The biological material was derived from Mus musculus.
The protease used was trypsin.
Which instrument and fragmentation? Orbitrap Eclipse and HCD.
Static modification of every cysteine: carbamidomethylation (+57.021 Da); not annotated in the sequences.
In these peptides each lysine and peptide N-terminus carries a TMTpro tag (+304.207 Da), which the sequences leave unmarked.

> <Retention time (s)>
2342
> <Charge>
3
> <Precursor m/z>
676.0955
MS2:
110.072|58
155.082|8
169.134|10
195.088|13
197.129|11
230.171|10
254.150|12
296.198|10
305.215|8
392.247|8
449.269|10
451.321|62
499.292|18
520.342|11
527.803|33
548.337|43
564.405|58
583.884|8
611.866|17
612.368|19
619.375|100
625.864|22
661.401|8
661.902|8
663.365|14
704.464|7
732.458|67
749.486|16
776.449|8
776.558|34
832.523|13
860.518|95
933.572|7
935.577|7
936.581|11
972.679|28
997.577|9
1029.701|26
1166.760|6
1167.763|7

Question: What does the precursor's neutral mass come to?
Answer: By the relation M = (m/z − 1.00728) × 3, M is 2025.265 Da.

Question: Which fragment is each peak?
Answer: y1 (451.321) | y2 (564.405) | y4 (776.558) | y6 (972.679) | y7 (1029.701) | y8 (1166.760) | y8++ (583.884) | b1 (392.247) | b2 (449.269) | b3 (548.337) | b4 (619.375) | b5 (732.458) | b6 (860.518) | b7 (997.577) | b7++ (499.292) | b8++ (527.803) | b10++ (625.864) | a3 (520.342) | a5 (704.464) | a6 (832.523) | GP internal (155.082) | PV-CO internal (169.134) | HG internal (195.088) | PV internal (197.129) | GPV internal (254.150) | PVV internal (296.198) | imm. H (110.072) | cleaved tag (305.215) | y8 13C (1167.763)

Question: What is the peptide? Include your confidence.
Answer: SGVALQHGPVVLLK - 99%

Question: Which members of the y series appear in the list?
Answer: y1, y2, y4, y6, y7 and y8.

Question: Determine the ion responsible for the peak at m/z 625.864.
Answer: The identity of the m/z 625.864 peak is b10++: the first 10 residues (SGVALQHGPV), charge 2+.

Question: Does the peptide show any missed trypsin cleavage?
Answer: The peptide contains none.

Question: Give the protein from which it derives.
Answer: Epididymis-specific alpha-mannosidase (Man2b2, O54782), residues 848 to 861.